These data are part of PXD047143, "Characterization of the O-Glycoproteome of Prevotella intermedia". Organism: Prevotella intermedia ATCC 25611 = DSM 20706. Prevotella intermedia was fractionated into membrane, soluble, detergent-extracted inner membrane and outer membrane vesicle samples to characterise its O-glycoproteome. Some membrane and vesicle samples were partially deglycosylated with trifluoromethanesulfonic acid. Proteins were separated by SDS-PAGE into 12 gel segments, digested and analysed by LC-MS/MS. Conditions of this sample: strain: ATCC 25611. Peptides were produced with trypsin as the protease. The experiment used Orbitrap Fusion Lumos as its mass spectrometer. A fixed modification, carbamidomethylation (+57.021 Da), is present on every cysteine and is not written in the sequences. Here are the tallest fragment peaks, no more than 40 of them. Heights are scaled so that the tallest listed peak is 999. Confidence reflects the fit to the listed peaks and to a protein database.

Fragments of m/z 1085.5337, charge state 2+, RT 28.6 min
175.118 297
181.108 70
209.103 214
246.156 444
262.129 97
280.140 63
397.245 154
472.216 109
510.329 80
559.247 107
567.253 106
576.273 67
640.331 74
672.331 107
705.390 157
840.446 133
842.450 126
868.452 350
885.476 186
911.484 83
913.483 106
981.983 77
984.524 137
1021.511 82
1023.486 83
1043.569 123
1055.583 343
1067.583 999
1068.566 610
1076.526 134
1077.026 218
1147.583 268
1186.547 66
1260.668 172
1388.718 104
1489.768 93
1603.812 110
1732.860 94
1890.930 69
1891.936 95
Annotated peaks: 175.12 -> y1; 705.39 -> y7; 842.45 -> y8; 913.48 -> y9; 984.52 -> y10; 1147.58 -> y11; 1260.67 -> y12; 1388.72 -> y13; 1489.77 -> y14; 1603.81 -> y15; 1732.86 -> y16; 1890.93 -> y18; 209.10 -> b2; 280.14 -> b3; 567.25 -> b6; 1023.49 -> b10; 1186.55 -> b11; 262.13 -> b3-H2O; 181.11 -> a2; 1076.53 -> prec-H2O 2+; 1077.03 -> prec-NH3 2+; 1891.94 -> y18 isotope
Leading candidate: HAASAENTQLYAAHSVLSSGR [very strong]
Mass error: -1.6 ppm
Explained intensity: 41%
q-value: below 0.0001
Neutral mass: 2169.053 Da
Order not fixed by the main ion series: H1-A2, S4-A5, S15-G20